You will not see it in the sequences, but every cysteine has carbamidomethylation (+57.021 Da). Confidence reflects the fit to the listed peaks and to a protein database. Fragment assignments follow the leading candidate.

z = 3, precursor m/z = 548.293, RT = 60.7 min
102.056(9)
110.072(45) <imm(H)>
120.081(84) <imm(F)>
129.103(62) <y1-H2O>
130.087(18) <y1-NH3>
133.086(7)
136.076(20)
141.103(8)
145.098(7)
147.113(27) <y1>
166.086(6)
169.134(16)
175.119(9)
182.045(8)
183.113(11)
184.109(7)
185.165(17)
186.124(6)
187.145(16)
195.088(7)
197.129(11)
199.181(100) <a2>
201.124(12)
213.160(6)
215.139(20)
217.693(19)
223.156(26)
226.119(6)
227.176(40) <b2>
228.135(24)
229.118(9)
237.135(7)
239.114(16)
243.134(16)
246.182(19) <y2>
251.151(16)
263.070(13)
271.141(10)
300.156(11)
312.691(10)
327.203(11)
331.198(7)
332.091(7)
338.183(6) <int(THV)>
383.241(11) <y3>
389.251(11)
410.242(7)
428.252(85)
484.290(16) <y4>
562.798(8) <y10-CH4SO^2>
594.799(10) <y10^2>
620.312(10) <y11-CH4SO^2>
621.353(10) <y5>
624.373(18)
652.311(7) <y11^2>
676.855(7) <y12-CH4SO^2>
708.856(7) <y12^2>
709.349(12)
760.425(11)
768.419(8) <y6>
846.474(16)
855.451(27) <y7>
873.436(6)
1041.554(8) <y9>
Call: ILLDM(ox)SVSFHTHVK
Probability: 0.99
Lower-ranked matches: -
Modifications: oxidation on M5 | Molecular formula: C74H119N19O21S | Monoisotopic mass: 1641.8549 Da | Bond coverage: 11 of 13 | From protein: Triple functional domain protein (TRIO, O75962) | Neutral mass: 1641.857 Da | Order not shown by the fragments: S6-V7

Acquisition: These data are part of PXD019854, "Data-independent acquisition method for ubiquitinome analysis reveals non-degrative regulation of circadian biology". The sample was prepared from Homo sapiens. Experimental condition: strain: U2OS; material: cells; treatment: MG132 (proteasome inhibitor); dose: 10 µM; time: 4 h; medium: DMEM with 10% fetal bovine serum; extract: diGly (K-ε-GG) antibody enrichment; fraction: pool P2. Digestion was done with trypsin. MS2 spectra: HCD, acquired on Q Exactive.